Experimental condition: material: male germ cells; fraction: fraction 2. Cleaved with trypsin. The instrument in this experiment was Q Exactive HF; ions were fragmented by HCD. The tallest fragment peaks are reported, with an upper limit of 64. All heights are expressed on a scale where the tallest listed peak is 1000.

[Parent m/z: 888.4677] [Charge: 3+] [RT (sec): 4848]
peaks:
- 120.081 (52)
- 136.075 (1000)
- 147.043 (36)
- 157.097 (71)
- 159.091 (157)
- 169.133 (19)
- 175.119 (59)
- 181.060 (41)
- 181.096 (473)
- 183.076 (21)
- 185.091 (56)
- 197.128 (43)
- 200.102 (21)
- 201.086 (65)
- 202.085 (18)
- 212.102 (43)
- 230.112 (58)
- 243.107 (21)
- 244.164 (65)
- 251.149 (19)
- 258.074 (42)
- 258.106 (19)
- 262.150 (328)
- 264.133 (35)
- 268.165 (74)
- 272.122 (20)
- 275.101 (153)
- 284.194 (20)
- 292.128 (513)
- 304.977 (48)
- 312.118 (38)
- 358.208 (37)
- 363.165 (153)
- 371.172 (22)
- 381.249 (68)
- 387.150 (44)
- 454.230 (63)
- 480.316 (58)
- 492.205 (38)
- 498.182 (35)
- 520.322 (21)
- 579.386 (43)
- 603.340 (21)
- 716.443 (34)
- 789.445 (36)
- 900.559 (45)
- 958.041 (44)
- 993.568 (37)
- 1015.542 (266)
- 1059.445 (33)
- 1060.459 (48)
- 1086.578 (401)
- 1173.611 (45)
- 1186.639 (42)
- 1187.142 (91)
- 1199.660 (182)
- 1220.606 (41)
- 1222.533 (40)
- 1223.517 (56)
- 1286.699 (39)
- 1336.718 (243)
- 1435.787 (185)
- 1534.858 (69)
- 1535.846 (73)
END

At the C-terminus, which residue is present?
It is arginine (R).

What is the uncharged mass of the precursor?
Mass (neutral) 2662.381 Da, computed as (m/z − 1.00728) × 3.

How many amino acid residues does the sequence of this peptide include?
25 residues.

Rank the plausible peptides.
YQAEADAPVALVVHIAPESVLIDSR, confident

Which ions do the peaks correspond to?
136.075 -> imm(Y), 169.133 -> internal PV-CO, 175.119 -> y1, 183.076 -> internal AE-H2O, 197.128 -> internal PV, 200.102 -> internal QA, 201.086 -> internal AE, 251.149 -> internal HI, 258.106 -> internal ADA, 262.150 -> y2, 264.133 -> a2, 268.165 -> internal APV, 272.122 -> internal AEA, 275.101 -> b2-NH3, 284.194 -> internal VAL, 292.128 -> b2, 363.165 -> b3, 381.249 -> internal PVAL, 387.150 -> internal AEAD, 480.316 -> internal PVALV, 492.205 -> b4, 579.386 -> internal PVALVV, 603.340 -> y5, 789.445 -> y7, 958.041 -> y18++, 993.568 -> y19++, 1015.542 -> y9, 1086.578 -> y10, 1186.639 -> y23++, 1187.142 -> y23++ M+1, 1199.660 -> y11, 1336.718 -> y12, 1435.787 -> y13, 1534.858 -> y14

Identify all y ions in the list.
y1, y2, y5, y7, y9, y10, y11, y12, y13, y14, y18, y19 and y23.

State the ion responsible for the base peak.
Peak at m/z 136.075, assigned imm(Y): the immonium ion of tyrosine.